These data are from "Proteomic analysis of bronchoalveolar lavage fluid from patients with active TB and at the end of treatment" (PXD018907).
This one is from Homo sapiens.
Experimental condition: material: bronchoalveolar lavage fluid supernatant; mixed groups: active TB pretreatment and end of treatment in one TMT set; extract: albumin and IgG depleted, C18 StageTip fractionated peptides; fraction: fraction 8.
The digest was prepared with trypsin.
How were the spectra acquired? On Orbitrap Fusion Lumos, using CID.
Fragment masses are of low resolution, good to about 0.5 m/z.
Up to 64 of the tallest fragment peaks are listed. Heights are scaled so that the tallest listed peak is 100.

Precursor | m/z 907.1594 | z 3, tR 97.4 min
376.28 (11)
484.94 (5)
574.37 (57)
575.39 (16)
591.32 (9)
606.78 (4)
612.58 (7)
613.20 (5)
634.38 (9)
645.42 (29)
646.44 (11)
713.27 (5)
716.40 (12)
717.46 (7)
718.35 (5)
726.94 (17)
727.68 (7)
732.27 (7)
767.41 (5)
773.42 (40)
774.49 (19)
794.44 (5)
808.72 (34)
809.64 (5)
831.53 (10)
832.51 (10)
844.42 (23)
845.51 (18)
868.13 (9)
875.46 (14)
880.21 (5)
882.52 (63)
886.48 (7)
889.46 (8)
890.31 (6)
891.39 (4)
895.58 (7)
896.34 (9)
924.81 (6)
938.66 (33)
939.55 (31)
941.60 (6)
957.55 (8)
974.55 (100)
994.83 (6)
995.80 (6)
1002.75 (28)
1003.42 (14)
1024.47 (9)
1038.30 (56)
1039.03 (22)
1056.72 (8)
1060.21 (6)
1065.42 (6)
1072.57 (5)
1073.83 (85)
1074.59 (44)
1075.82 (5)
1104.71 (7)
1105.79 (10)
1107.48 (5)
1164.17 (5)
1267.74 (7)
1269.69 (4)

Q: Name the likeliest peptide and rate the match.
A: [+229.1629]-EFPEVHLGQWYFIAGAAPTK[+229.1629] 99%

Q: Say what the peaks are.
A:
mz,ion
376.28,y1
574.37,y3
645.42,y4
716.40,y5
773.42,y6
844.42,y7
957.55,y8
1104.71,y9
1267.74,y10
634.38,y10²⁺
732.27,b4
831.53,b5
484.94,b6²⁺
726.94,b10²⁺
808.72,b11²⁺
938.66,b13²⁺
1002.75,b15²⁺
1038.30,b16²⁺
1073.83,b17²⁺
575.39,y3+i
646.44,y4+i
717.46,y5+i
774.49,y6+i

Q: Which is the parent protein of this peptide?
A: Apolipoprotein M (APOM, O95445), residues 38 to 57.

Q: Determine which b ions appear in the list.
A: b4, b5, b6, b10, b11, b13, b15, b16 and b17.

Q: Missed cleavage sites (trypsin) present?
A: None present.

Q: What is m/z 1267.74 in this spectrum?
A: The peak at m/z 1267.74 is assigned to y10, which represents the last 10 residues (YFIAGAAPTK), charge 1+.